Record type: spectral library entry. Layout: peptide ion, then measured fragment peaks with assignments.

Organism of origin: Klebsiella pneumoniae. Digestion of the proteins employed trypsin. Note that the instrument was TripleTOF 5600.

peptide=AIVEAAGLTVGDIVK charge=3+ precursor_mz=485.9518
107.030	110	?
110.072	195	?
116.036	53	?
116.052	62	?
117.055	209	?
120.081	103	?
125.000	106	?
129.043	98	?
129.102	512	y1-18
130.087	167	y1-17
131.071	58	?
133.086	438	?
136.062	184	?
136.076	70	?
143.118	95	?
147.113	312	y1
149.024	82	?
151.056	249	?
157.134	999	a2
161.081	92	?
169.134	65	?
171.113	56	?
171.149	86	?
173.069	105	?
173.128	329	?
175.119	72	?
177.112	59	?
179.997	170	?
185.129	394	b2
185.164	91	?
191.163	78	?
197.129	55	?
200.102	55	int AAG
201.123	529	?
213.158	58	?
229.118	311	?
231.123	80	?
246.182	181	y2
272.124	103	int EAA
286.140	305	int GDI
300.155	171	int VEA
337.189	62	?
359.266	67	y3
385.207	71	int VGDI
456.278	83	y4-18
531.316	550	y5
563.363	64	?
630.375	230	y6
731.425	222	y7
911.546	78	?
Posterior probability: 99%